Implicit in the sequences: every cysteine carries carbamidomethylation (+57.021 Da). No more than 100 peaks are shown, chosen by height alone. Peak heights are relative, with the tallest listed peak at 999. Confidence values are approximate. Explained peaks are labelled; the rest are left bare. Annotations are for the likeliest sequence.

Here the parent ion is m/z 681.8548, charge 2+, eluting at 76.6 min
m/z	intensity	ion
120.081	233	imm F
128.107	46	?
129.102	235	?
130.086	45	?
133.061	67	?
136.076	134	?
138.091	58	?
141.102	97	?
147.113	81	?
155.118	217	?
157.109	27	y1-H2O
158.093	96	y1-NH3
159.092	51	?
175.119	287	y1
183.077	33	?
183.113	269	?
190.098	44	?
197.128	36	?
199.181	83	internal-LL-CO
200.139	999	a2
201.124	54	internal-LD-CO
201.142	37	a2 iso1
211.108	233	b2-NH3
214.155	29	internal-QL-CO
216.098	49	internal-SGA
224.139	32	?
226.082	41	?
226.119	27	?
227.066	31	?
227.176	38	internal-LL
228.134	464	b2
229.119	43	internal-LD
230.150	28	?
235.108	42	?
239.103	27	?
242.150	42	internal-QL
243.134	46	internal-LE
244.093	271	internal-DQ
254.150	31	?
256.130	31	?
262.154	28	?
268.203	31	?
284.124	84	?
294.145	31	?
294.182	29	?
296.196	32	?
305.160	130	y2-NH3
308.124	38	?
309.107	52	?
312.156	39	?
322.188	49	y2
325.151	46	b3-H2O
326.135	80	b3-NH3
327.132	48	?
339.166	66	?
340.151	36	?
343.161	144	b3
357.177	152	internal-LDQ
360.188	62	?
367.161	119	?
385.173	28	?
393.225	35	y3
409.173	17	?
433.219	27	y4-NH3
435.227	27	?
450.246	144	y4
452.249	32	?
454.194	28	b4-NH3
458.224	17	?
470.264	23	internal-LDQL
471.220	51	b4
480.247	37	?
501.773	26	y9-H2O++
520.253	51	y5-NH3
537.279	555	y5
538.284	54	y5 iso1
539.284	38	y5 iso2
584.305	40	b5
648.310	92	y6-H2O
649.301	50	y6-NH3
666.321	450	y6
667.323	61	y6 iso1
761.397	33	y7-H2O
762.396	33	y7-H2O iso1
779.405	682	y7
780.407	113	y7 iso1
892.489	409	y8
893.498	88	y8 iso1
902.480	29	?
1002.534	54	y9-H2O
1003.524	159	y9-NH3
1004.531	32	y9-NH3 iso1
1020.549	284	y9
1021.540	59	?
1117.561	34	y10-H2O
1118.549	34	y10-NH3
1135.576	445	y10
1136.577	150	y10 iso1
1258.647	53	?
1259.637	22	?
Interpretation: NLDQLLESGAFR (confidence 0.99)
Modified residues: none
Elemental formula: C59H95N17O20
Monoisotopic mass: 1361.6939 Da
Error: +0.8 ppm
Intensity explained: 74%
Protein: Uncharacterized protein (TDE_1051, Q73NV1)
Location: 31-42
Neutral mass: 1361.695 Da

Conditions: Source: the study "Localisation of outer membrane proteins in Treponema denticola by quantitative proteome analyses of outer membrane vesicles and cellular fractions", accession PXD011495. Organism(s): Treponema denticola ATCC 35405. The sample: strain: ATCC 35405. Proteins were cut into peptides with trypsin. The fragmentation method was HCD, and the measurements were made on Q Exactive.